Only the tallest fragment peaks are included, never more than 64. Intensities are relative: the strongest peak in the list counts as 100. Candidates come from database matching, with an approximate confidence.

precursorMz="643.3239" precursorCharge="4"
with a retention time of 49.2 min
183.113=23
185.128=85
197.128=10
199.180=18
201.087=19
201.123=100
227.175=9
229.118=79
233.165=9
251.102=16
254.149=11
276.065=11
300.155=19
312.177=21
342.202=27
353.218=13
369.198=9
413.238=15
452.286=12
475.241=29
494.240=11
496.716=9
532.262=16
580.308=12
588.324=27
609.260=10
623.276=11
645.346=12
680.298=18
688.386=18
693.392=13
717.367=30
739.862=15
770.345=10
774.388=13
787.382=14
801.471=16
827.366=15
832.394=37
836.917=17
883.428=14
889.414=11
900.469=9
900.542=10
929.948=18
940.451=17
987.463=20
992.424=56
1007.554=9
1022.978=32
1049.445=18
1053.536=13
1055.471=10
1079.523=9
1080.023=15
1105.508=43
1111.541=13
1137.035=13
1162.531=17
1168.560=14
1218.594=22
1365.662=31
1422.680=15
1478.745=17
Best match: AILDLADGEH[Carbamidomethyl]LFILC[Carbamidomethyl]DELYHR (good, 90%)
Mods: carbamidomethylation on H10 and carbamidomethylation on C15
Chemical formula: C115H176N30O35S
Error: +1.2 ppm
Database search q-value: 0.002
Protein match: Aminotransferase (COPRO5265_1194, B5Y9Q5)
Protein positions: 188-208
Taxon: Coprothermobacter proteolyticus
Fragment ions:
- 185.128: b2
- 199.180: int IL-CO
- 201.123: int LD-CO
- 227.175: int IL
- 229.118: int LD
- 276.065: int C[Carbamidomethyl]D
- 300.155: int DLA
- 312.177: y2
- 342.202: int ILD
- 413.238: b4
- 475.241: y3
- 496.716: y7^2
- 588.324: y4
- 717.367: y5
- 832.394: y6
- 836.917: y12^2
- 929.948: y14^2
- 987.463: y15^2
- 992.424: y7
- 1022.978: y16^2
- 1079.523: y17^2
- 1080.023: y17^2 iso1
- 1105.508: y8
- 1137.035: y18^2
- 1218.594: y9
- 1365.662: y10
- 1478.745: y11

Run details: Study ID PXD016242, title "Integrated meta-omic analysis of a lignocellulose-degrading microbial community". Experimental condition: organism: SEM1b microbial consortium (Ruminiclostridium thermocellum, Coprothermobacter proteolyticus, Methanothermobacter thermautotrophicus and others); material: cells from culture; medium: spruce cellulose medium; time: 13 h. The digest was prepared with trypsin. Fragmentation: HCD; instrument: Q Exactive.